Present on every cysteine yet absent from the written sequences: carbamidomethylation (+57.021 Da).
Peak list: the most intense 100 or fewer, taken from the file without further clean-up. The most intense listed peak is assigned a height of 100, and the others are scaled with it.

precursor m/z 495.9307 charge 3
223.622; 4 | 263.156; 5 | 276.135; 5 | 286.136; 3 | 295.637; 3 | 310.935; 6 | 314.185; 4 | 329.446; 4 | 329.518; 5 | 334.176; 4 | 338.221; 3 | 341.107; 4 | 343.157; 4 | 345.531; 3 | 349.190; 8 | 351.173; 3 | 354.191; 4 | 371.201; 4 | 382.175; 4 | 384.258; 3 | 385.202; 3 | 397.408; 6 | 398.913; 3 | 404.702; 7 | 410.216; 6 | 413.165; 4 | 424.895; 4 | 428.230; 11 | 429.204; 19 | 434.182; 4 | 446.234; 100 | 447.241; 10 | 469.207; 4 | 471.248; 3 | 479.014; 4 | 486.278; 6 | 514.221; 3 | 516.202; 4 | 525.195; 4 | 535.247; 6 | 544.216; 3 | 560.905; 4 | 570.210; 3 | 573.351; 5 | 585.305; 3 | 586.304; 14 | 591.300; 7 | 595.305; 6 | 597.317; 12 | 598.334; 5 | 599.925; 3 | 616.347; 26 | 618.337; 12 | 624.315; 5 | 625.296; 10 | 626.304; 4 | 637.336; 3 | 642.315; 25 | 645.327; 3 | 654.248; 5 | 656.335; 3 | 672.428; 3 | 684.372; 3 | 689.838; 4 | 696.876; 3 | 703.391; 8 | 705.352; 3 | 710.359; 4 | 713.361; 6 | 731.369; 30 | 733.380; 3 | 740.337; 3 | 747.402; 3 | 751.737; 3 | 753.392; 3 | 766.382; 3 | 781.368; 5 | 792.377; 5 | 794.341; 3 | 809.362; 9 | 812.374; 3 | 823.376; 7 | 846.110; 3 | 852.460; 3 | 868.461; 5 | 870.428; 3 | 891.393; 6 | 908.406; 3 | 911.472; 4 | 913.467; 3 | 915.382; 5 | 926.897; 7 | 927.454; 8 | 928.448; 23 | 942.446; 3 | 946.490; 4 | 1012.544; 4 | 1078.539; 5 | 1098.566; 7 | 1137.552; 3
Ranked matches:
1) KNQDVGLDGLPSSR - very high, 99%
Chemical formula: C61H104N20O23 | Monoisotopic mass: 1484.7583 Da | Precursor mass error: +8.0 ppm | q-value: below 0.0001 | From protein: Protein involved in gliding motility SprA (SAMN05444388_101261, A0A1M5G5I4) | Residues the ladder does not order: K1-Q3, D4-V5
Ion assignments: 223.622: y4^2+, 349.190: y3, 371.201: b3, 428.230: y4-H2O, 429.204: y4-NH3, 446.234: y4, 447.241: y4 M+1, 469.207: b4-NH3, 585.305: b5, 598.334: y6-H2O, 616.347: y6, 624.315: b6-H2O, 625.296: b6-NH3, 626.304: b6-NH3 M+1, 642.315: b6, 656.335: b13^2+, 713.361: y7-H2O, 731.369: y7, 870.428: b8, 927.454: b9

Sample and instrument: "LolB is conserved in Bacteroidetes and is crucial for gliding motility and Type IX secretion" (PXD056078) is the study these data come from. The analysed material came from Flavobacterium johnsoniae. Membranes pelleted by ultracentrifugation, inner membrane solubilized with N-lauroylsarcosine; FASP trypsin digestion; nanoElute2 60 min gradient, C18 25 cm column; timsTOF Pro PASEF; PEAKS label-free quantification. Protein digestion was performed with trypsin. Spectra from timsTOF Pro.